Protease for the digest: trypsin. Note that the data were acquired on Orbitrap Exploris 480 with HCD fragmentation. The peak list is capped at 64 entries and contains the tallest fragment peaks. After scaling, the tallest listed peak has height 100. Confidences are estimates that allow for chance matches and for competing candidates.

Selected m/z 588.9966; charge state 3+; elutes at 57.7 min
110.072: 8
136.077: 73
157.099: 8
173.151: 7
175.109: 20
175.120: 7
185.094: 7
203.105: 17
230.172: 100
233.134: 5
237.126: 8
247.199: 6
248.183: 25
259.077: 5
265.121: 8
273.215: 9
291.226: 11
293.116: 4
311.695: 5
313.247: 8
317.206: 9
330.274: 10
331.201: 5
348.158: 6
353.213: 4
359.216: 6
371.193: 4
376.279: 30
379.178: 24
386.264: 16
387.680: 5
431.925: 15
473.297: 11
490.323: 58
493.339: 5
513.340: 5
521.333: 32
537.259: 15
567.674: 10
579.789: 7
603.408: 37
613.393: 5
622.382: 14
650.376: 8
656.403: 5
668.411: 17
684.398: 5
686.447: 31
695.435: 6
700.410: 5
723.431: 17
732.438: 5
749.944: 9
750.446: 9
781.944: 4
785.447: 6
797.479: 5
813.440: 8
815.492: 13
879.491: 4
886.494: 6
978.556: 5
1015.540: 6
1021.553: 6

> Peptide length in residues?
Peptide length = 10 residues.

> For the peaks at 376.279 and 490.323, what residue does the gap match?
Gap: 114.044 | Match: asparagine (N) | Residue mass: 114.043

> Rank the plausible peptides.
{"TTYK[+229.1629]YEM[+15.9949]INK[+229.1629]": "confident, 99%"}

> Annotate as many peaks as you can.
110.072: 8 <?>
136.077: 73 <Imm-Y>
157.099: 8 <?>
173.151: 7 <?>
175.109: 20 <a2>
175.120: 7 <?>
185.094: 7 <b2-H2O>
203.105: 17 <b2>
230.172: 100 <intact tag>
233.134: 5 <?>
237.126: 8 <?>
247.199: 6 <?>
248.183: 25 <?>
259.077: 5 <?>
265.121: 8 <?>
273.215: 9 <?>
291.226: 11 <?>
293.116: 4 <?>
311.695: 5 <?>
313.247: 8 <?>
317.206: 9 <?>
330.274: 10 <?>
331.201: 5 <?>
348.158: 6 <b3-H2O>
353.213: 4 <b4-H2O 2+>
359.216: 6 <?>
371.193: 4 <?>
376.279: 30 <y1>
379.178: 24 <?>
386.264: 16 <?>
387.680: 5 <?>
431.925: 15 <?>
473.297: 11 <y2-NH3>
490.323: 58 <y2>
493.339: 5 <?>
513.340: 5 <?>
521.333: 32 <?>
537.259: 15 <?>
567.674: 10 <?>
579.789: 7 <?>
603.408: 37 <y3>
613.393: 5 <?>
622.382: 14 <internal TYK[+229.1629]>
650.376: 8 <internal K[+229.1629]YE>
656.403: 5 <?>
668.411: 17 <y7-CH4SO 2+>
684.398: 5 <internal YK[+229.1629]Y>
686.447: 31 <y4-CH4SO>
695.435: 6 <a4>
700.410: 5 <y7 2+>
723.431: 17 <b4>
732.438: 5 <y4-H2O>
749.944: 9 <y8-CH4SO 2+>
750.446: 9 <y4>
781.944: 4 <y8 2+>
785.447: 6 <internal TYK[+229.1629]Y>
797.479: 5 <?>
813.440: 8 <internal YK[+229.1629]YE>
815.492: 13 <y5-CH4SO>
879.491: 4 <y5>
886.494: 6 <b5>
978.556: 5 <y6-CH4SO>
1015.540: 6 <b6>
1021.553: 6 <?>

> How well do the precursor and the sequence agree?
Calculated m/z: 588.9917; error: +8.3 ppm.

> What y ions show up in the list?
y1, y2, y3, y4, y5, y7 and y8.